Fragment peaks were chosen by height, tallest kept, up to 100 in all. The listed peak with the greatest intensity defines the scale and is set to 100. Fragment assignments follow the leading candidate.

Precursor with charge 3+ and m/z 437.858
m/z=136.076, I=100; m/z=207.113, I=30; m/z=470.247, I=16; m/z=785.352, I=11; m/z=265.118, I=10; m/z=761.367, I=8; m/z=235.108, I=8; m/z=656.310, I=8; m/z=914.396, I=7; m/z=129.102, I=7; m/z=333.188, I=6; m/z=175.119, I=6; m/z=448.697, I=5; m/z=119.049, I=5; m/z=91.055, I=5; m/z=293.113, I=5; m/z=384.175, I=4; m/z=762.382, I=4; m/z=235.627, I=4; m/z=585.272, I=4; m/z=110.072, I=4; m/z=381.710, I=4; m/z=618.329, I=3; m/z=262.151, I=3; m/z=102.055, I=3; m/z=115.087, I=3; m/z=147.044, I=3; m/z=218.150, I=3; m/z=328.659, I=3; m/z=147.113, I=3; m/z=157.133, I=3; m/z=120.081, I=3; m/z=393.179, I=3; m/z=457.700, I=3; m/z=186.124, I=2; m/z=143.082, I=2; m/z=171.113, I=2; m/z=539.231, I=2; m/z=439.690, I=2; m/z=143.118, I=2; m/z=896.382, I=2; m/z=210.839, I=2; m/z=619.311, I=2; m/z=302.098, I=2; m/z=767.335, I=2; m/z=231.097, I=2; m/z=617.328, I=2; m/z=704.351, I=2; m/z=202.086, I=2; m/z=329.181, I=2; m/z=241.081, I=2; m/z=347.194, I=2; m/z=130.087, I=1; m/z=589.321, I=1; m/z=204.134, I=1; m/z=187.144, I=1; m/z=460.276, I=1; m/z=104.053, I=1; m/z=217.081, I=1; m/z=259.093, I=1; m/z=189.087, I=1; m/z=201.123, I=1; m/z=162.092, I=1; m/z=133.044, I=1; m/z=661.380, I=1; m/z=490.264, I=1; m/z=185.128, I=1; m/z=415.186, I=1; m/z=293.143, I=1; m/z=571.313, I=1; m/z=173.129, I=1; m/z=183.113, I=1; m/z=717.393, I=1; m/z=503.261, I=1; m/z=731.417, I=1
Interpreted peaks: imm E (102.055) | imm H (110.072) | imm Y (136.076) | y1+ (175.119) | a2+ (207.113) | internal EE-CO (231.097) | b2+ (235.108) | y4++ (235.627) | internal EE-H2O (241.081) | internal EE (259.093) | y2+ (262.151) | internal YE-CO (265.118) | internal YE (293.113) | y5++ (293.143) | y6++ (328.659) | y3+ (333.188) | y7-H2O++ (384.175) | y7++ (393.179) | y8-H2O++ (448.697) | y8++ (457.700) | y4+ (470.247) | y9++ (539.231) | y5+ (585.272) | y6+ (656.310) | y7+ (785.352) | y8-H2O+ (896.382) | y8+ (914.396)
Sequence: YAYEEADHASR
Conf.: 0.99
Elemental formula: C56H78N16O21
Calculated mass: 1310.5527 Da
Bond coverage: 9 of 10
Measured neutral mass: 1310.552 Da

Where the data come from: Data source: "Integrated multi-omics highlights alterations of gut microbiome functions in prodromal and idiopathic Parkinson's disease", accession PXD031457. Recorded for this sample: organism: human gut metagenome; material: feces. Digestion: trypsin. Instrument for these spectra: Q Exactive HF.